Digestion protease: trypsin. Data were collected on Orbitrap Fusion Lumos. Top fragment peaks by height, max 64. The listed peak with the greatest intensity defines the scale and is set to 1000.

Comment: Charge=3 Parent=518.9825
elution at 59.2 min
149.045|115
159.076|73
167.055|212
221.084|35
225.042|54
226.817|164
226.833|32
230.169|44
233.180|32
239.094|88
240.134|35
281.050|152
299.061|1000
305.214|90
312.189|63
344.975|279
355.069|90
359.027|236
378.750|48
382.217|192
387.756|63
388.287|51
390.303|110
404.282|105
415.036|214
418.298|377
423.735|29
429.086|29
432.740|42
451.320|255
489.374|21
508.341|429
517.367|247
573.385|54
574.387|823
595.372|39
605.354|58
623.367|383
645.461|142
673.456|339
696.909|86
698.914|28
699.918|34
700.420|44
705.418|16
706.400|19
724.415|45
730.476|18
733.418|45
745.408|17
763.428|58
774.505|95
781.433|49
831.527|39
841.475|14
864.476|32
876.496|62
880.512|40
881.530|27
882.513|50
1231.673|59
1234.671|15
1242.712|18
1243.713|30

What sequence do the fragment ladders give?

The precursor at m/z 518.9825, charge 3+, has a neutral mass of 1553.926 Da.

y ions: C-terminus first, starting mass water plus a proton (19.018):
y1 451.320: +432.302 = K(+304.21)
y2 508.341: +57.021 = G
y3 623.367: +115.026 = maybe D
y4 724.415: +101.048 = T
y5 781.433: +57.018 = G
Mass difference, last y ion to MH+: 773.50 = residues not identified by this step

b ions in order from the N-terminus, measured from a proton (1.007):
b1 418.298: +417.291 = L/I with the terminal +304.21
b2 517.367: +99.069 = V
b3 574.387: +57.020 = G
b4 673.456: +99.069 = V
b5 774.505: +101.049 = T
b6 831.527: +57.022 = G

So far the sequence reads (tmtpro)-LVGVTGT(115.026 Da)GK(tmtpro), with masses in place of the unread parts. L = Leu or Ile.

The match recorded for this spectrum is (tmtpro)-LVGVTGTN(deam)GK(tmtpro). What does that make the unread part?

115.026 = N(deam) (calculated 115.027)
Peptide mass: 1553.927 Da (calculated).

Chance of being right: 99%
Matched peaks: 159.076 is int(TG) | 305.214 is tag ion | 312.189 is y3 2+ | 382.217 is y5-H2O 2+ | 390.303 is a1 | 418.298 is b1 | 432.740 is y6-H2O 2+ | 451.320 is y1 | 489.374 is a2 | 508.341 is y2 | 517.367 is b2 | 574.387 is b3 | 605.354 is y3-H2O | 623.367 is y3 | 645.461 is a4 | 673.456 is b4 | 706.400 is y4-H2O | 724.415 is y4 | 763.428 is y5-H2O | 774.505 is b5 | 781.433 is y5 | 831.527 is b6 | 864.476 is y6-H2O